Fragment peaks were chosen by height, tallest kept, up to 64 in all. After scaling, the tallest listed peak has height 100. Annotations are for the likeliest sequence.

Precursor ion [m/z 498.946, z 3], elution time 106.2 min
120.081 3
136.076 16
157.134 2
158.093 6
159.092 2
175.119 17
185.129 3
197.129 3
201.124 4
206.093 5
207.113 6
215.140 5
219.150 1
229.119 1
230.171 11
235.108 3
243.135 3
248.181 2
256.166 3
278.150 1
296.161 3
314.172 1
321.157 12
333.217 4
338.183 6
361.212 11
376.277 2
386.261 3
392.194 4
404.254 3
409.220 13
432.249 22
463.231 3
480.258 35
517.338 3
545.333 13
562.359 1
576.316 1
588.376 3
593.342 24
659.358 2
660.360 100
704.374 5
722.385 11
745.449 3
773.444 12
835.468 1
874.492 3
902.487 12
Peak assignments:
  136.076 imm(Y)
  157.134 int AL-CO
  158.093 y1-NH3
  175.119 y1
  185.129 int AL
  201.124 int LD-CO
  207.113 int AY-CO
  215.140 int IE-CO
  229.119 int LD
  230.171 intact tag
  235.108 int AY
  243.135 int IE
  256.166 int IAA
  296.161 int EIA-H2O
  314.172 int EIA
  321.157 y2-NH3
  333.217 a1
  338.183 y2
  361.212 b1
  392.194 y3-NH3
  404.254 a2
  409.220 y3
  432.249 b2
  463.231 y4-NH3
  480.258 y4
  517.338 a3
  545.333 b3
  576.316 y5-NH3
  593.342 y5
  660.360 b4
  704.374 y6-H2O
  722.385 y6
  745.449 a5
  773.444 b5
  835.468 y7
  874.492 a6
  902.487 b6
Candidate: (+229.16)-MALDIEIAAYR (confidence 99%)
Mods: a TMT 6/10/11-plex tag on the N-terminus
Elemental formula: C64[13C]4H112N15[15N]O19S
Calculated mass: 1493.8115 Da
Stretches of unproven order: none

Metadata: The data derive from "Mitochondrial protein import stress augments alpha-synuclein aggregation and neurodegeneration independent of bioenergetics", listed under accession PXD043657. Species sampled: Mus musculus. The sample: material: spinal cord, Triton X-100 insoluble fraction; extract: 0.5% Triton X-100 insoluble fraction. Proteins were cut into peptides with trypsin. The mass spectrometer used for acquisition was Orbitrap Fusion Lumos.